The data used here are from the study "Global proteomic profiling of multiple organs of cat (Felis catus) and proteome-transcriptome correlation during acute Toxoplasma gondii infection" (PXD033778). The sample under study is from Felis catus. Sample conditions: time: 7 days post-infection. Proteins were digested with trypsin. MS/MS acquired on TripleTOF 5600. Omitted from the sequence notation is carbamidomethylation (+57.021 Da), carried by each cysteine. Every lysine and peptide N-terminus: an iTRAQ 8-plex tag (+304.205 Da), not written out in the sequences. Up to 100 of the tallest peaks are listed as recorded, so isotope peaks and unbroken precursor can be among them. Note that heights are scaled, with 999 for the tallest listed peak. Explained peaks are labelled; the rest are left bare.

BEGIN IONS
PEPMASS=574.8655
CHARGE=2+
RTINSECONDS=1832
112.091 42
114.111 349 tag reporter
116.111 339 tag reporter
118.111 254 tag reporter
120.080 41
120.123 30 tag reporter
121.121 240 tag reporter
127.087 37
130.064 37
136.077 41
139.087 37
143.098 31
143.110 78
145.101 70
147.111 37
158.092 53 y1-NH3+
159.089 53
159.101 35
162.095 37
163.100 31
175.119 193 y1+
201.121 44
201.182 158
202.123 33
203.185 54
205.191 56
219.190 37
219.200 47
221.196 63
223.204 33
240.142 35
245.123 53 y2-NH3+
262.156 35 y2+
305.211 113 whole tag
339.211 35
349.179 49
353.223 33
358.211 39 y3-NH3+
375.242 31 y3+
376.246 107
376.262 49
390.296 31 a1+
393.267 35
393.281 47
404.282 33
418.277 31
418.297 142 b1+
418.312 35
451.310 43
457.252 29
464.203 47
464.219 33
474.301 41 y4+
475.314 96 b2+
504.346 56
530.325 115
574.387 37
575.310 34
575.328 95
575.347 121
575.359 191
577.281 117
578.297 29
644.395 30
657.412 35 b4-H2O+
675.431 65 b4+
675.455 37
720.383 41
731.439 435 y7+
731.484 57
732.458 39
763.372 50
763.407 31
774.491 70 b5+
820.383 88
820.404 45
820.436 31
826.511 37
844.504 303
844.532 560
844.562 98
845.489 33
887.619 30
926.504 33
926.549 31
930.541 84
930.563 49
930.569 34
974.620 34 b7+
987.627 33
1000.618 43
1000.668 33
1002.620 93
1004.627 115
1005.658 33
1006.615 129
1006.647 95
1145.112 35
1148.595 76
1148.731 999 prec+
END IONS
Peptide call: LGVTVLSR
Reliability: very high, 99%
Molecular formula: C44[13C]7H93N14[15N]O14
Calculated monoisotopic mass: 1147.7232 Da
Precursor error: -5.8 ppm
Explained intensity: 42%
Bonds covered: 6 of 7
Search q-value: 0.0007
Neutral mass: 1147.716 Da